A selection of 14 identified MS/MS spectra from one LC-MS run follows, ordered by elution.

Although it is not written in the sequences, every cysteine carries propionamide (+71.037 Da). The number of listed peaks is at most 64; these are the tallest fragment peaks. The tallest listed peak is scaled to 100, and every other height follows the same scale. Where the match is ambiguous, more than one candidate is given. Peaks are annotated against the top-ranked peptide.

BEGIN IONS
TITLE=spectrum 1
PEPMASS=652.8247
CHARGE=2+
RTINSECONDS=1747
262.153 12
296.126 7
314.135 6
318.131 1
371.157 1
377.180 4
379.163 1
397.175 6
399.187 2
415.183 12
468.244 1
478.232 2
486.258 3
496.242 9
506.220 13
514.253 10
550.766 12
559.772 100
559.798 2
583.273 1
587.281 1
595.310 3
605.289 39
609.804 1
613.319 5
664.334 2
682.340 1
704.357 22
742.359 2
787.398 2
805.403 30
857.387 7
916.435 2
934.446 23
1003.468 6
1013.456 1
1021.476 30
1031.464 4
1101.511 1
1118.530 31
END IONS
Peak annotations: 262.15 (y2), 377.18 (y3), 506.22 (y4), 605.29 (y5), 704.36 (y6), 805.40 (y7), 934.45 (y8), 1021.48 (y9), 1118.53 (y10), 559.77 (y10++), 587.28 (y5-H2O), 787.40 (y7-H2O), 916.44 (y8-H2O), 1003.47 (y9-H2O), 1101.51 (y10-NH3), 550.77 (y10-H2O++), 583.27 (b6-H2O), 682.34 (b7-H2O), 296.13 (PSE-H2O internal), 314.14 (PSE internal), 318.13 (SET internal), 415.18 (PSET internal), 514.25 (PSETV internal), 613.32 (PSETVV internal)
Candidate sequences:
1. SVPSETVVEDSR (0.99)
Mods: none
Elemental formula: C53H89N15O23
Order not fixed by the main ion series: S1-V2, S11-R12

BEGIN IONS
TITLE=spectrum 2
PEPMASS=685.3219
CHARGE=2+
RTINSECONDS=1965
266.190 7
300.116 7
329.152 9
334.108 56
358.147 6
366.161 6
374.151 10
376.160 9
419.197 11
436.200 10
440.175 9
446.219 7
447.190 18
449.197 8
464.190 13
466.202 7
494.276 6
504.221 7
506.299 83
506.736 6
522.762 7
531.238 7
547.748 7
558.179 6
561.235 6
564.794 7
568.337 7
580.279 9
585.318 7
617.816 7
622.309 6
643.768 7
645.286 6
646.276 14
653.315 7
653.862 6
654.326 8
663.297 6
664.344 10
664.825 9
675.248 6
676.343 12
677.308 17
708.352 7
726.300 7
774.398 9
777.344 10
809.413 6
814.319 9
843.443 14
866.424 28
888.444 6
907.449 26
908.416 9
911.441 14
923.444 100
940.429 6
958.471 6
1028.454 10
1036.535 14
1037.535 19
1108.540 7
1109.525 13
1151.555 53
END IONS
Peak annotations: 506.30 (y4), 708.35 (y6), 809.41 (y7), 866.42 (y8), 923.44 (y9), 1036.54 (y10), 1151.56 (y11), 334.11 (b3), 447.19 (b4), 504.22 (b5), 561.24 (b6), 419.20 (a4)
Candidate sequences:
1. AM(+15.99)DIGGTSDPYVK (0.99)
Mods: oxidation on M2
Elemental formula: C58H92N14O22S
Order not fixed by the main ion series: A1-M2, S8-D9, P10-K13

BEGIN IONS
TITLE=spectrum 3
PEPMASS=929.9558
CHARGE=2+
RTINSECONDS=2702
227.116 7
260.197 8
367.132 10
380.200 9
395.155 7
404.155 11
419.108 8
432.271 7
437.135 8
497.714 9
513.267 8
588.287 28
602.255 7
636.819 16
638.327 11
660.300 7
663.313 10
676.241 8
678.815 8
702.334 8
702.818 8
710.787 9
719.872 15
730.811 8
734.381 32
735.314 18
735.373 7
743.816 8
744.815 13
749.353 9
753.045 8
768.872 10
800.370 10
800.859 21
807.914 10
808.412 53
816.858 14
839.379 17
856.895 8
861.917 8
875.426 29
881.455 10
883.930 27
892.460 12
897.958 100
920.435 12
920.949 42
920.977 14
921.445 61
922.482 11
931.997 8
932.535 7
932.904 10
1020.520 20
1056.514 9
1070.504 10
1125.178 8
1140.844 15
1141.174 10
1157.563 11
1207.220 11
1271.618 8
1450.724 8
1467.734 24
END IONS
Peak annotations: 260.20 (y2), 892.46 (y8), 1020.52 (y10), 1157.56 (y11), 1271.62 (y12), 1467.73 (y14), 734.38 (y14++), 807.91 (y15++), 588.29 (b5), 702.33 (b6), 839.38 (b7), 743.82 (b14++), 800.37 (b15++), 856.90 (b16++), 875.43 (y8-NH3), 1450.72 (y14-NH3), 638.33 (b6-CH4SO), 735.31 (b14-NH3++), 897.96 (precursor-CH4SO++), 920.95 (precursor-H2O++), 921.45 (precursor-NH3++)
Candidate sequences:
1. M(+15.99)PFPVNHGASSEDTLLK (0.99)
Mods: oxidation on M1
Elemental formula: C81H127N21O27S
Order not fixed by the main ion series: M1-P2, P4-V5, G8-A9, S10-T14

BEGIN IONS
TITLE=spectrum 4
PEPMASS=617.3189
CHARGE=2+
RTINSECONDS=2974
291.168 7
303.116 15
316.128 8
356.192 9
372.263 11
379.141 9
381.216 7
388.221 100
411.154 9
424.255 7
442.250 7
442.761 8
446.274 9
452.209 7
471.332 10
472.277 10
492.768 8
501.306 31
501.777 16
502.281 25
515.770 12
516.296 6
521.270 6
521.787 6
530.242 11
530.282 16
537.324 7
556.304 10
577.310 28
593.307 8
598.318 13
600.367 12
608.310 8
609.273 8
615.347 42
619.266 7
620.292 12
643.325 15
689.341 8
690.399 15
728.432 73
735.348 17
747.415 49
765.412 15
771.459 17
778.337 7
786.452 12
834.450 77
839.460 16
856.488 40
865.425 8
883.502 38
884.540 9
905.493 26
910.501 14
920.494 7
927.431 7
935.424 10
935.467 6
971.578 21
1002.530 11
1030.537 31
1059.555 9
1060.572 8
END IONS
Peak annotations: 446.27 (y4), 577.31 (y5), 690.40 (y6), 747.42 (y7), 834.45 (y8), 905.49 (y9), 1002.53 (y10), 501.78 (y10++), 1059.56 (y11), 530.28 (y11++), 492.77 (y10-H2O++), 521.27 (y11-H2O++), 608.31 (precursor-H2O++)
Candidate sequences:
1. SSGPASGLMTLGR (0.99)
Mods: none
Elemental formula: C50H88N16O18S
Order not fixed by the main ion series: T10-R13

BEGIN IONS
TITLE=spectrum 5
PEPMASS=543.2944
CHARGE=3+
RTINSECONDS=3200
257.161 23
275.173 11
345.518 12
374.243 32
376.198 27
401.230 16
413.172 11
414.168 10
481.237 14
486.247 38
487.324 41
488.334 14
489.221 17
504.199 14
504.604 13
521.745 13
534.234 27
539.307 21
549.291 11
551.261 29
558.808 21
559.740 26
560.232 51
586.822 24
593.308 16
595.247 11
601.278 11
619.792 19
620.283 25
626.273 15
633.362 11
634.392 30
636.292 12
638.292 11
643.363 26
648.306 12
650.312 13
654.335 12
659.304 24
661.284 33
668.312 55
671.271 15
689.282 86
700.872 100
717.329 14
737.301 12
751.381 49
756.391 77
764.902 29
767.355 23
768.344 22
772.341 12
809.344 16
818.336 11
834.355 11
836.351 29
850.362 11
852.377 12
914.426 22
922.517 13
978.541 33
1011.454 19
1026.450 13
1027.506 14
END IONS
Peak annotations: 275.17 (y2), 374.24 (y3), 487.32 (y4), 634.39 (y5), 978.54 (y8), 586.82 (y10++), 643.36 (y11++), 700.87 (y12++), 764.90 (y13++), 257.16 (y2-H2O), 756.39 (y13-NH3++), 489.22 (b9-NH3++)
Candidate sequences:
1. VQDLGHGCIFLVQK (0.99)
Mods: only the fixed ones
Elemental formula: C73H118N20O20S
Order not fixed by the main ion series: G5-H6, G7-I9, Q13-K14

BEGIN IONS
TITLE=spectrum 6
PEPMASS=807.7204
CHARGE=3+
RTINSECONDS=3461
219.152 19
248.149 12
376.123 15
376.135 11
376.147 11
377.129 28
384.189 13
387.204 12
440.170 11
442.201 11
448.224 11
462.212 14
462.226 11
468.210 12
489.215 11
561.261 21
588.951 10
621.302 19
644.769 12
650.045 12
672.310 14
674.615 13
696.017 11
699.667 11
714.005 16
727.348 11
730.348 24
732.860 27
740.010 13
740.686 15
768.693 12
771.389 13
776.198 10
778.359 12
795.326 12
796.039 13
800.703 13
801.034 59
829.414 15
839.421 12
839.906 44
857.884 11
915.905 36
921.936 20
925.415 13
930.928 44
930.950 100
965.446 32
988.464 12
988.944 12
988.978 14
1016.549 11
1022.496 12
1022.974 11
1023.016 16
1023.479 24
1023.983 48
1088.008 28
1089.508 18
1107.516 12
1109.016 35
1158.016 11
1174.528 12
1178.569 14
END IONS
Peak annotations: 1178.57 (y10), 732.86 (y13++), 930.95 (y17++), 1023.48 (y19++), 1088.01 (y20++), 561.26 (b5), 1089.51 (b20++), 921.94 (y17-H2O++), 727.35 (b7-H2O), 915.91 (b17-H2O++), 219.15 (a2), 468.21 (PSPDA internal), 1023.98 (y19++ isotope)
Candidate sequences:
1. FVEANPSPDASQHSSFFIESPK (0.90)
Mods: none
Elemental formula: C109H157N27O36
Order not fixed by the main ion series: F1-V2, A4-N5, P6-D9, A10-Q12, H13-S20, P21-K22

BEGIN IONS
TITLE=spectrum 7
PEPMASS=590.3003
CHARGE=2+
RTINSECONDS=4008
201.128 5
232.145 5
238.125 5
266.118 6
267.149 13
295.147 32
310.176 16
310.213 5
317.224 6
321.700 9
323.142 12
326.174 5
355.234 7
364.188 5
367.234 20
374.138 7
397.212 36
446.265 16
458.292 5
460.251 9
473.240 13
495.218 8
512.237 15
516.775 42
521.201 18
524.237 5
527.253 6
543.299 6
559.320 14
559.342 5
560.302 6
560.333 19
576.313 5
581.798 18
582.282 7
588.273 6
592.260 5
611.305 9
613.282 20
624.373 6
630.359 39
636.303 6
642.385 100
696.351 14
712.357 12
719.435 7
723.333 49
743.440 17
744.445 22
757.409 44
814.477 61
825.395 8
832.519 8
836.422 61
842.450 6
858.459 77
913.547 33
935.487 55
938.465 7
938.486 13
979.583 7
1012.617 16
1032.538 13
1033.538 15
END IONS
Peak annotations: 310.18 (y2), 473.24 (y3), 636.30 (y4), 723.33 (y5), 836.42 (y6), 935.49 (y7), 1032.54 (y8), 516.78 (y8++), 581.80 (precursor-NH3++), 310.21 (PVL internal), 364.19 (LSY internal), 527.25 (LSYY internal), 1033.54 (y8 isotope)
Candidate sequences:
1. FPVLSYYYK (0.90)
Mods: none
Elemental formula: C61H82N10O14
Order not fixed by the main ion series: Y8-K9
Likely interfering peptide: APVVAIAVLDGR, 2+, precursor 590.86. Ions: 367.23 (b4), 460.25 (y4), 559.32 (y5), 630.36 (y6), 743.44 (y7), 814.48 (y8), 913.55 (y9), 1012.62 (y10)

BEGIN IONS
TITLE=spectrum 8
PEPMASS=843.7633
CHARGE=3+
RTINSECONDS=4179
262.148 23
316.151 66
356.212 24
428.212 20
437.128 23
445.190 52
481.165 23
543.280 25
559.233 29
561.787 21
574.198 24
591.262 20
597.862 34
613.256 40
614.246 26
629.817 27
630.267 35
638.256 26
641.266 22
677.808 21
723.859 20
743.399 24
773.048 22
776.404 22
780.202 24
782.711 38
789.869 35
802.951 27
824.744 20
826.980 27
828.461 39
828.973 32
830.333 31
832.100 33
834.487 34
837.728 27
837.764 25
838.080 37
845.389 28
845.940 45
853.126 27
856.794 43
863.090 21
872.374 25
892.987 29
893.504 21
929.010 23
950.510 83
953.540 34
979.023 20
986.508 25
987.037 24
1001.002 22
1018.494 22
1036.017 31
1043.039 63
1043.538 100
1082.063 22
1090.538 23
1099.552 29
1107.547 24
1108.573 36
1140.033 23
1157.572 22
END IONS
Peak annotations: 543.28 (y5), 743.40 (y7), 953.54 (y9), 597.86 (y11++), 828.46 (y16++), 892.99 (y17++), 950.51 (y18++), 1043.04 (y20++), 1107.55 (y21++), 776.40 (y22+++), 316.15 (b3), 445.19 (b4), 559.23 (b5), 630.27 (b6), 613.26 (b6-NH3), 837.76 (precursor-H2O+++), 838.08 (precursor-NH3+++), 428.21 (IENA internal), 1043.54 (y20++ isotope)
Candidate sequences:
1. SDIENADESSSSILKPLISPAAER (0.90)
Mods: none
Elemental formula: C106H177N29O42
Order not fixed by the main ion series: S1-D2, S9-I13, L14-K15, P16-L17, I18-S19, P20-R24

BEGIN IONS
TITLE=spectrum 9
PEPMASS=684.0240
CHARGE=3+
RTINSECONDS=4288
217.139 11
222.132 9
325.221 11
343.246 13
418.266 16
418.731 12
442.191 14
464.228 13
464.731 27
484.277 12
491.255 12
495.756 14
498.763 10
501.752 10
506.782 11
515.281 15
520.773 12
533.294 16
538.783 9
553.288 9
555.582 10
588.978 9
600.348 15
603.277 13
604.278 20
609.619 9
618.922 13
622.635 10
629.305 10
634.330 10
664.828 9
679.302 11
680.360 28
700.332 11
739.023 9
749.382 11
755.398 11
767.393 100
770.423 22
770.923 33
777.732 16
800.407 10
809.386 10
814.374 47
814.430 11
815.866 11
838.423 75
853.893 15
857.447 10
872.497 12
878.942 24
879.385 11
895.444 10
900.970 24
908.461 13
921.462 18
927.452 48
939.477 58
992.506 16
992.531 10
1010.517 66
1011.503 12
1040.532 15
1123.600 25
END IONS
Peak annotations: 418.27 (y4), 533.29 (y5), 680.36 (y6), 767.39 (y7), 838.42 (y8), 939.48 (y9), 1010.52 (y10), 1123.60 (y11), 603.28 (b5), 700.33 (b6), 814.37 (b7), 927.45 (b8), 464.23 (b8++), 1040.53 (b9), 520.77 (b9++), 515.28 (y5-H2O), 749.38 (y7-H2O), 921.46 (y9-H2O), 992.51 (y10-H2O), 878.94 (y17-H2O++)
Candidate sequences:
1. FKPDDPNLLATASFDGTIK (0.99)
Mods: none
Elemental formula: C93H144N22O30
Order not fixed by the main ion series: F1-D5, G16-K19

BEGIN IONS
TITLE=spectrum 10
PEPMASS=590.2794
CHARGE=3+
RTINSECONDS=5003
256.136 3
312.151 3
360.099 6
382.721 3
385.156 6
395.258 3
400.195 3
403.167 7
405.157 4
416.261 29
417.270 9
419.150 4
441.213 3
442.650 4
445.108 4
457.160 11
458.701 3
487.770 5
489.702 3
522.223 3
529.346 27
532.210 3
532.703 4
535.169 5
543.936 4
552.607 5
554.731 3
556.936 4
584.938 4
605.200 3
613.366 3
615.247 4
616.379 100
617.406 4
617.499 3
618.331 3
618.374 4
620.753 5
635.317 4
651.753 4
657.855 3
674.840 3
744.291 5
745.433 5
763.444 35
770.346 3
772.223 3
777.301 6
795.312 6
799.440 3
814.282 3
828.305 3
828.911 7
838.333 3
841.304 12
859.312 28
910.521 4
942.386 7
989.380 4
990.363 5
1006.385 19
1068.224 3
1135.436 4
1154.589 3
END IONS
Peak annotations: 416.26 (y3), 529.35 (y4), 616.38 (y5), 763.44 (y6), 910.52 (y7), 1154.59 (y9), 635.32 (y10++), 403.17 (b4), 615.25 (b6), 744.29 (b7), 859.31 (b8), 1006.39 (b9), 745.43 (y6-H2O), 674.84 (y11-H2O++), 385.16 (b4-H2O), 841.30 (b8-H2O), 942.39 (b9-CH4SO), 1135.44 (b10-H2O), 457.16 (PDED internal)
Candidate sequences:
1. GPTM(+15.99)PDEDFFSLIQR (0.99)
Mods: oxidation on M4
Elemental formula: C78H117N19O26S
Order not fixed by the main ion series: G1-M4, I13-R15

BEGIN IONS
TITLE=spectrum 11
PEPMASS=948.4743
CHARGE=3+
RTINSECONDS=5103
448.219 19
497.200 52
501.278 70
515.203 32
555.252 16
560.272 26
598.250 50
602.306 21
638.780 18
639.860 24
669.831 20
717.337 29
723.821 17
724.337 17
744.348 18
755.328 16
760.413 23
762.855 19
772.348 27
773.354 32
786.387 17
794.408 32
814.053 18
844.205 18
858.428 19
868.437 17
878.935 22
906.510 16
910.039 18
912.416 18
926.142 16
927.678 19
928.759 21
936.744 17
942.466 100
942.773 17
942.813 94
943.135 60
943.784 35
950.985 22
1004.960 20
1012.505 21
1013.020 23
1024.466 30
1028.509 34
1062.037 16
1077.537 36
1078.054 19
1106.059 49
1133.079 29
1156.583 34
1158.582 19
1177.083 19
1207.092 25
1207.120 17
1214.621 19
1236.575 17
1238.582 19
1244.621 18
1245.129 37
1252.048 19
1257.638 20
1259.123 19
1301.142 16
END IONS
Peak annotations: 555.25 (y4), 669.83 (y11++), 1077.54 (y19++), 1106.06 (y20++), 1156.58 (y21++), 1207.12 (y22++), 1257.64 (y23++), 1301.14 (y24++), 515.20 (b5-NH3), 772.35 (b8-NH3), 942.47 (precursor-H2O+++)
Candidate sequences:
1. QNSTTTGVSVIMNTALDKEGQIFCSK (0.90)
Mods: only the fixed ones
Elemental formula: C119H199N33O43S2
Order not fixed by the main ion series: Q1-N2, V8-A15, L16-I22, F23-K26

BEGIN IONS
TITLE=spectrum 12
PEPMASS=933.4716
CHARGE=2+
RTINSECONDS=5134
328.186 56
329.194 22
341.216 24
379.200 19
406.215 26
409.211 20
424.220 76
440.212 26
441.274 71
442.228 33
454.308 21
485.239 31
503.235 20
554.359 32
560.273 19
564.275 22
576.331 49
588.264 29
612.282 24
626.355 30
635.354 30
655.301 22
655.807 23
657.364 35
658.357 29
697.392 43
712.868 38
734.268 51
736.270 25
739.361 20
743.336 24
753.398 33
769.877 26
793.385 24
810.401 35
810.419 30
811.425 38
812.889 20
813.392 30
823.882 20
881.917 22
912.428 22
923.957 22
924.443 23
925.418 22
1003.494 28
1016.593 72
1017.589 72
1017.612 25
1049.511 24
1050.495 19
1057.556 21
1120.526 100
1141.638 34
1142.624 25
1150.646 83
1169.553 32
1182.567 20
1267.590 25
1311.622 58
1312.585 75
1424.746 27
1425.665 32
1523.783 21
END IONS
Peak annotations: 440.21 (y8++), 1312.59 (y12), 1425.67 (y13), 769.88 (y14++), 328.19 (b3), 441.27 (b4), 554.36 (b5)
Candidate sequences:
1. DVILLGDFNADCASLTK (0.90)
Mods: only the fixed ones
Elemental formula: C81H132N20O28S
Order not fixed by the main ion series: D1-I3, G6-N9, A10-K17

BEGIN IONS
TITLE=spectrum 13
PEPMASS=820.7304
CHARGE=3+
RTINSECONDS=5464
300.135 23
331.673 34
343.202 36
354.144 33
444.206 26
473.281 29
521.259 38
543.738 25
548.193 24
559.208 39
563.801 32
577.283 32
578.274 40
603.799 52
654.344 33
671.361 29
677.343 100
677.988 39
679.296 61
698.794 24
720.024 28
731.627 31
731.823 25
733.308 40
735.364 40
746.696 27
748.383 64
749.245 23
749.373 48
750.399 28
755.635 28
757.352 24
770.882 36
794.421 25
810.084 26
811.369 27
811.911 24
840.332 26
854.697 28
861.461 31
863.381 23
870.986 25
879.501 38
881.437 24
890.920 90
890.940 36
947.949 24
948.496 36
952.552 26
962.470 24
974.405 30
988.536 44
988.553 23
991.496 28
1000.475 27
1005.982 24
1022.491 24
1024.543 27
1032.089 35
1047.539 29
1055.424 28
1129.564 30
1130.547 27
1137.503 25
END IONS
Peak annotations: 521.26 (y4), 578.27 (y5), 677.34 (y6), 748.38 (y7), 861.46 (y8), 948.50 (y9)
Candidate sequences:
1. FIECYIAEQNMVSIAVGCATR (0.90)
Mods: only the fixed ones
Elemental formula: C106H170N28O33S3
Order not fixed by the main ion series: F1-V12, C18-R21

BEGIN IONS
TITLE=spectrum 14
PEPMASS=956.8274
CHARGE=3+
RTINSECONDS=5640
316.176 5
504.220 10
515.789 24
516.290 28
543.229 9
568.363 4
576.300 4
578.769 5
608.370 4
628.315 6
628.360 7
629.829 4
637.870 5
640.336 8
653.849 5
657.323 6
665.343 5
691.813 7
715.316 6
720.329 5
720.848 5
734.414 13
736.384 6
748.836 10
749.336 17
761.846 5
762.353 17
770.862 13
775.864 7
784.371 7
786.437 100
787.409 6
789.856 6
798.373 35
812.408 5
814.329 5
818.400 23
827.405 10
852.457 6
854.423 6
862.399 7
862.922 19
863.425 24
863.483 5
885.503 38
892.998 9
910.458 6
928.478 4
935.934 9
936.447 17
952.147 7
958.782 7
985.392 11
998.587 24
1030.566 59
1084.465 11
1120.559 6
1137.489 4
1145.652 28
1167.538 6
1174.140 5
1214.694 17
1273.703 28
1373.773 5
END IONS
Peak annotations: 576.30 (y6), 786.44 (y8), 885.50 (y9), 998.59 (y10), 1145.65 (y11), 1273.70 (y12), 893.00 (y17++), 985.39 (b9), 1084.47 (b10), 628.36 (y12-H2O++), 1137.49 (b11-H2O)
Candidate sequences:
1. YNTDAM(+15.99)TTAVALNNVQFLVPIDGGVTK (0.90)
Mods: oxidation on M6
Elemental formula: C126H202N32O42S
Order not fixed by the main ion series: Y1-A9, A11-V15, P20-I21, D22-K27
Likely interfering peptide: GGGGFGAGPGPGGLQSGQTIALPAQGLIEFR, 3+, precursor 956.50. Ions: 504.22 (b7), 715.32 (b10), 734.41 (y6), 1030.57 (y9), 1214.69 (y11)

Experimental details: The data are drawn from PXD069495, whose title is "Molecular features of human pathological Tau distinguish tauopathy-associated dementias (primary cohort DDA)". The sample comes from Homo sapiens. Recorded for this sample: material: cerebral cortex; clinical group: chronic traumatic encephalopathy; extract: sarkosyl-insoluble fraction. The proteins had been digested by trypsin. Measured on timsTOF Pro.